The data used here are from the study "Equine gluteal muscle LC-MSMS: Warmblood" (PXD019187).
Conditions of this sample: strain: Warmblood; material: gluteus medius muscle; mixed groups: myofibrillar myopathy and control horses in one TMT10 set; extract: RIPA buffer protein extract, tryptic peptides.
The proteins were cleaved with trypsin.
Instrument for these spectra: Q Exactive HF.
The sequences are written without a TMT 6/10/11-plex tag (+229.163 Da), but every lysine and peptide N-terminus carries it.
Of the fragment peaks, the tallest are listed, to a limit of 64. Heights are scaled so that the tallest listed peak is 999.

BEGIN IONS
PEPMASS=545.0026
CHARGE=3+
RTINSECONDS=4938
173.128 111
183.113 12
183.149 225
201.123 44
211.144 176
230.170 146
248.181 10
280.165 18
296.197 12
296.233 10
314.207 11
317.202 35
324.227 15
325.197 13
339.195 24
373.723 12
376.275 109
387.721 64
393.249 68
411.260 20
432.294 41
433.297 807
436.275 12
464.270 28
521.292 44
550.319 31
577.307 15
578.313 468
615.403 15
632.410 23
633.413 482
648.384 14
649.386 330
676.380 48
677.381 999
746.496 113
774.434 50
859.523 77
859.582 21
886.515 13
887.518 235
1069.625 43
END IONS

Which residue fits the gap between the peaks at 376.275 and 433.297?
Difference 57.022, in line with glycine (G) (residue mass 57.021).

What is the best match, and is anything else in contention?
1. SFGGVPLISLGK (confidence 0.99)

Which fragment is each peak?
[(376.275, "y1"), (433.297, "y2"), (633.413, "y4"), (746.496, "y5"), (859.582, "y6"), (317.202, "b1"), (464.270, "b2"), (521.292, "b3"), (578.313, "b4"), (677.381, "b5"), (774.434, "b6"), (887.518, "b7"), (615.403, "y4-18"), (1069.625, "b9-18"), (436.275, "a2"), (550.319, "a4"), (649.386, "a5"), (859.523, "a7"), (173.128, "internal-IS-28"), (183.113, "internal-IS-18"), (183.149, "internal-PL-28"), (201.123, "internal-IS"), (211.144, "internal-PL"), (296.197, "internal-LIS-18"), (314.207, "internal-LIS"), (324.227, "internal-PLI"), (411.260, "internal-PLIS"), (230.170, "tag ion")]

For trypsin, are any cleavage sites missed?
None were missed.

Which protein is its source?
NADH dehydrogenase [ubiquinone] 1 alpha subcomplex subunit 9, mitochondrial (K9K273), residues 222 to 233 (shared; other genes: 1).

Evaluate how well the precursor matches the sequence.
The calculated m/z equals 545.0078; accordingly, the error equals -9.6 ppm.